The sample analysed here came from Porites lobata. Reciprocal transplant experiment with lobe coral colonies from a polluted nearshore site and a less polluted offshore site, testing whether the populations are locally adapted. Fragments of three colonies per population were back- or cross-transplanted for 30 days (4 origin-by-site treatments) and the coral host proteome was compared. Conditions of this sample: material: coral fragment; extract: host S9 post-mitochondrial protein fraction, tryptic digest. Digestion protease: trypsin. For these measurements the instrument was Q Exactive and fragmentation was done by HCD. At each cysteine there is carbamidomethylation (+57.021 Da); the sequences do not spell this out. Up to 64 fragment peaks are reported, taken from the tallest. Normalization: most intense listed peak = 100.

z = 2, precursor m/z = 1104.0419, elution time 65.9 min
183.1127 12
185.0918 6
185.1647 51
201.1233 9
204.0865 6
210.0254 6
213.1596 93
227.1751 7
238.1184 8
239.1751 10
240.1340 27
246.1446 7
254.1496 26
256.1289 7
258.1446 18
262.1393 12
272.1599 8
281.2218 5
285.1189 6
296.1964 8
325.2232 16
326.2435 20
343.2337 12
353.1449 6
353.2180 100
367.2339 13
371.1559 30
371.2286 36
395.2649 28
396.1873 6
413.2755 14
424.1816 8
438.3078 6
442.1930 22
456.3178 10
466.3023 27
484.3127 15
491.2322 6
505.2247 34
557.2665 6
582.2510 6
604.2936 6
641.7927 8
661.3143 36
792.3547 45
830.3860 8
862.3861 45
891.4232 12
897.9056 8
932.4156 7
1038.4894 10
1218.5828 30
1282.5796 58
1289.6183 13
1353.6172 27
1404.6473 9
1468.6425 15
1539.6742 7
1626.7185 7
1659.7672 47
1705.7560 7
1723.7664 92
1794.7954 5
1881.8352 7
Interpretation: VIISAPSADAPM(+15.99)FVMGVNEDK 99%
PTMs: oxidation on M12 | Elemental formula: C96H155N23O32S2 | Bonds covered: 16 of 20 | Observed mass: 2206.069 Da
Explained peaks:
mz,ion
262.1393,y2
505.2247,y4
604.2936,y5
661.3143,y6
792.3547,y7
891.4232,y8
1038.4894,y9
1282.5796,y11
641.7927,y11(2+)
1353.6172,y12
1468.6425,y13
1539.6742,y14
1626.7185,y15
1723.7664,y16
862.3861,y16(2+)
1794.7954,y17
897.9056,y17(2+)
1881.8352,y18
213.1596,b2
326.2435,b3
413.2755,b4
484.3127,b5
1218.5828,y11-CH4SO
1289.6183,y12-CH4SO
1404.6473,y13-CH4SO
1659.7672,y16-CH4SO
1705.7560,y16-H2O
830.3860,y16-CH4SO(2+)
932.4156,y18-H2O(2+)
395.2649,b4-H2O
466.3023,b5-H2O
185.1647,a2
456.3178,a5
183.1127,IS-H2O internal
185.0918,PS internal
201.1233,IS internal
227.1751,II internal
238.1184,SAP-H2O internal
254.1496,ISA-H2O internal
256.1289,SAP internal
272.1599,ISA internal
371.1559,PSAD internal
442.1930,PSADA internal
491.2322,PM(+15.99)FV internal